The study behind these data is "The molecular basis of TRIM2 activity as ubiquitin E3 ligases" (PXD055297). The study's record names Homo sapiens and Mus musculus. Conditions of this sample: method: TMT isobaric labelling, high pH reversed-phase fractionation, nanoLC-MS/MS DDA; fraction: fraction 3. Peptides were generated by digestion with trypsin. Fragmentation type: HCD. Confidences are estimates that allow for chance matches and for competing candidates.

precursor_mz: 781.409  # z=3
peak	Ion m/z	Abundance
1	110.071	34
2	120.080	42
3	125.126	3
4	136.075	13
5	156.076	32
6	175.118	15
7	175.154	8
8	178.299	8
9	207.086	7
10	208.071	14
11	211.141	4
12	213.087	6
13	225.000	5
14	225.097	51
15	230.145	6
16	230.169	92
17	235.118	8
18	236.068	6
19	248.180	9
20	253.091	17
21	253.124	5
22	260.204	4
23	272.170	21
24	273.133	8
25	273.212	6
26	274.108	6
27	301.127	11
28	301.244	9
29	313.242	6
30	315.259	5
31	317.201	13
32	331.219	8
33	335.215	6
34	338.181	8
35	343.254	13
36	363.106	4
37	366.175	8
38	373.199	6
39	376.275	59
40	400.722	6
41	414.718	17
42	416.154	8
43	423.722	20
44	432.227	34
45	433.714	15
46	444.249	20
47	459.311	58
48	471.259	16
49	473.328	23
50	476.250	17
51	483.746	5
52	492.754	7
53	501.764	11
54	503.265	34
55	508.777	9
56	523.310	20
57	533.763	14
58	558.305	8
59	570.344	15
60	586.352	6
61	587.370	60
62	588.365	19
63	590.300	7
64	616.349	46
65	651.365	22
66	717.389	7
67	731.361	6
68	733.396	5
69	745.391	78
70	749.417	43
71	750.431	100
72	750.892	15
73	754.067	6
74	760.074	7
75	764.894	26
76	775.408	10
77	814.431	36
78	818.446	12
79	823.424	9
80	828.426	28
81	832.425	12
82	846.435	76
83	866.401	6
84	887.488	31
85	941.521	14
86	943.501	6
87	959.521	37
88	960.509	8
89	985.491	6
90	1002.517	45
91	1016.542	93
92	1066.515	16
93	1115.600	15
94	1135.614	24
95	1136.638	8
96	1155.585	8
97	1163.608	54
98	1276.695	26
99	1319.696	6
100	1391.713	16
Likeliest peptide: [+229.1629]-SDALETLGFLN[+0.9840]HYQM[+15.9949]K[+229.1629]
Match probability: 99%
Modified residues: a TMT 6/10/11-plex tag on the N-terminus, deamidation on N11, oxidation on M15 and a TMT 6/10/11-plex tag on K16 | Calculated monoisotopic mass: 2341.2030 Da | Backbone bonds with an ion: 15 of 15
Peaks accounted for: {"110.071": "immonium H", "120.080": "immonium F", "136.075": "immonium Y", "225.097": "int N[+0.9840]H-CO", "230.169": "whole tag", "253.091": "int N[+0.9840]H", "273.133": "int HY-CO", "301.127": "int HY", "317.201": "b1", "366.175": "int LN[+0.9840]H", "376.275": "y1", "416.154": "int N[+0.9840]HY", "432.227": "b2", "444.249": "y5-CH4SO^2", "459.311": "y2-CH4SO", "476.250": "y5^2", "501.764": "y6-CH4SO^2", "503.265": "b3", "523.310": "y2", "533.763": "y6^2", "558.305": "y7-CH4SO^2", "587.370": "y3-CH4SO", "590.300": "y7^2", "616.349": "b4", "651.365": "y3", "745.391": "b5", "750.431": "y4-CH4SO", "760.074": "prec-CH4SO^3", "764.894": "b12^2", "775.408": "prec-H2O^3", "814.431": "y4", "818.446": "a6", "828.426": "b6-H2O", "846.435": "b6", "887.488": "y5-CH4SO", "959.521": "b7", "1002.517": "y6-CH4SO", "1016.542": "b8", "1066.515": "y6", "1115.600": "y7-CH4SO", "1135.614": "a9", "1163.608": "b9", "1276.695": "b10", "1319.696": "y9-CH4SO", "1391.713": "b11"}